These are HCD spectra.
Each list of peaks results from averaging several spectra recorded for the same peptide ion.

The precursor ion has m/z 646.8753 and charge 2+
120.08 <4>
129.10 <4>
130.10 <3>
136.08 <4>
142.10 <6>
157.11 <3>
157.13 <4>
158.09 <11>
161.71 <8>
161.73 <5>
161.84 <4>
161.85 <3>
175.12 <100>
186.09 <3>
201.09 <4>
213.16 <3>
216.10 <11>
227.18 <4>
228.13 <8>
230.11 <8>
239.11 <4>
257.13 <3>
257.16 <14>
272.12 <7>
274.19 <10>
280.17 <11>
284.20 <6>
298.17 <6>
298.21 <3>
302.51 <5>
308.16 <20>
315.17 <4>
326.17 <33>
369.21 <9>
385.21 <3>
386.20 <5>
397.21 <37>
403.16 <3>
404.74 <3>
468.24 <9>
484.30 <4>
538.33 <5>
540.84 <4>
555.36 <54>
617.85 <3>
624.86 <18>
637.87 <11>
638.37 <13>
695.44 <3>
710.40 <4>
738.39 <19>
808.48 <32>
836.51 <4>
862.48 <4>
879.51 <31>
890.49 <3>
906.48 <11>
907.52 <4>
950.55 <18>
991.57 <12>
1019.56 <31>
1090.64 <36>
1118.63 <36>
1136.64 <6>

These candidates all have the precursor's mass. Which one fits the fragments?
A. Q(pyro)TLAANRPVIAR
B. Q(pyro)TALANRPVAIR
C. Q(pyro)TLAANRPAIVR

Choice C, Q(pyro)TLAANRPAIVR. Matches (b and y ions) = 9 for A, 7 for B and 12 for C.

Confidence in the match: 0.99
Fragment assignments: 175.12 y1; 274.19 y2; 555.36 y5; 484.30 y9++; 540.84 y10++; 326.17 b3; 397.21 b4; 468.24 b5; 738.39 b7; 906.48 b9; 1019.56 b10; 1118.63 b11; 157.11 y1-H2O; 158.09 y1-NH3; 257.16 y2-NH3; 538.33 y5-NH3; 808.48 y7-NH3; 404.74 y7-NH3++; 879.51 y8-NH3; 950.55 y9-NH3; 308.16 b3-H2O; 298.17 a3; 369.21 a4; 710.40 a7; 991.57 a10; 1090.64 a11; 637.87 precursor-H2O++; 638.37 precursor-NH3++; 186.09 internal AN; 213.16 internal IV; 284.20 internal AIV